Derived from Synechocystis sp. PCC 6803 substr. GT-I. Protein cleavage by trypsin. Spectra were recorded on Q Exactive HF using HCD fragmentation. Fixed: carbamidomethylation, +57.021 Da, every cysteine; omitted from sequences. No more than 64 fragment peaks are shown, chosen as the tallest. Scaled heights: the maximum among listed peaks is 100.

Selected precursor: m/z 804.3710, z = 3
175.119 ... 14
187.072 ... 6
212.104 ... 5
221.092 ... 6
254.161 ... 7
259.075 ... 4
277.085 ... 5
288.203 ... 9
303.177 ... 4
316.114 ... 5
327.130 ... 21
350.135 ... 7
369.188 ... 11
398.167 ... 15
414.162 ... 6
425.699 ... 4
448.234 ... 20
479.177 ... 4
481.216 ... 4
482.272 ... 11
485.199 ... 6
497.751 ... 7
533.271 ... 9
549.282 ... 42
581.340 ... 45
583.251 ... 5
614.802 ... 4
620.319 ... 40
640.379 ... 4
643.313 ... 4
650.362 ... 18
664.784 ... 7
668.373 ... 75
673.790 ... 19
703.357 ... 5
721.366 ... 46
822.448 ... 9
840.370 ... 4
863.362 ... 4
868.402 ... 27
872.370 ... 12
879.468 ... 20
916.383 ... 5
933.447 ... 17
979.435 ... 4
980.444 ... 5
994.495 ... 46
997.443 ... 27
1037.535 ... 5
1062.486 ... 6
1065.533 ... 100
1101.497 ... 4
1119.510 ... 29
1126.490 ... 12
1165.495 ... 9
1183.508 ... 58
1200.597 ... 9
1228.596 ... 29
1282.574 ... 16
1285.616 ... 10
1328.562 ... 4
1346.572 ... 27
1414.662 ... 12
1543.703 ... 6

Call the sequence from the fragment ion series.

The precursor ion (m/z 804.3710, charge 3+) has a neutral mass of 2410.091 Da.

y series, C-terminal residue first, counted from water plus a proton (19.018):
y1 175.119: +156.101 = R
y2 288.203: +113.084 = L/I
y3 448.234: +160.031 = C(+57.02)
y4 549.282: +101.048 = T
y5 620.319: +71.037 = A
y6 721.366: +101.047 = T
y7 868.402: +147.036 = M(+15.99)
y8 997.443: +129.041 = E
y9 1126.490: +129.047 = E
y10 1183.508: +57.018 = G
y11 1346.572: +163.064 = Y
What remains between the final y ion and the whole peptide (MH+)? 1064.53 = unidentified residues

Beginning at a proton (1.007), read the b ions from the N-terminus:
b2 254.161: +253.154 = possibly P + R
b3 369.188: +115.027 = D
b4 482.272: +113.084 = L/I
b5 581.340: +99.068 = V
b6 668.373: +87.033 = S
b8 822.448: +154.075 = possibly G + P
b9 879.468: +57.020 = G
b10 994.495: +115.027 = a gap consistent with D
b11 1065.533: +71.038 = A
b12 1228.596: +163.063 = Y
b13 1285.616: +57.020 = G
b14 1414.662: +129.046 = E
b15 1543.703: +129.041 = E

These singly charged ions give only part of the sequence: [253.154]DLVS[154.075]G[115.027]AYGEEM[+15.9949]TATCLR. L stands for leucine or isoleucine, which have the same mass.

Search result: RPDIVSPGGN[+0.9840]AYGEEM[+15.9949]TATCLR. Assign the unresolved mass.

Gap 253.154 -> RP (253.154)
Gap 154.075 -> PG (154.074)
Gap 115.027 -> N[+0.9840] (115.027)
The peptide's calculated mass is 2410.089 Da.

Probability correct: 99%
Peak annotations: {"175.119": "y1+", "187.072": "internal N[+0.9840]A", "212.104": "internal PGG", "221.092": "internal YG", "254.161": "b2+", "259.075": "internal EM[+15.9949]-H2O", "277.085": "internal EM[+15.9949]", "288.203": "y2+", "316.114": "internal GEE", "327.130": "internal PGGN[+0.9840]", "350.135": "internal N[+0.9840]AY", "369.188": "b3+", "398.167": "internal PGGN[+0.9840]A", "425.699": "y7-H2O++", "448.234": "y3+", "479.177": "internal YGEE", "482.272": "b4+", "497.751": "b10++", "533.271": "b11++", "549.282": "y4+", "581.340": "b5+", "583.251": "y10-H2O++", "614.802": "b12++", "620.319": "y5+", "640.379": "a6+", "643.313": "b13++", "650.362": "b6-H2O+", "664.784": "y11-H2O++", "668.373": "b6+", "673.790": "y11++", "703.357": "y6-H2O+", "721.366": "y6+", "822.448": "b8+", "840.370": "y16-CH4SO++", "863.362": "y16-H2O++", "868.402": "y7+", "872.370": "y16++", "879.468": "b9+", "933.447": "y8-CH4SO+", "979.435": "y8-H2O+", "980.444": "y8-H2O+ 13C", "994.495": "b10+", "997.443": "y8+", "1037.535": "a11+", "1062.486": "y9-CH4SO+", "1065.533": "b11+", "1119.510": "y10-CH4SO+", "1126.490": "y9+", "1165.495": "y10-H2O+", "1183.508": "y10+", "1200.597": "a12+", "1228.596": "b12+", "1282.574": "y11-CH4SO+", "1285.616": "b13+", "1328.562": "y11-H2O+", "1346.572": "y11+", "1414.662": "b14+", "1543.703": "b15+"}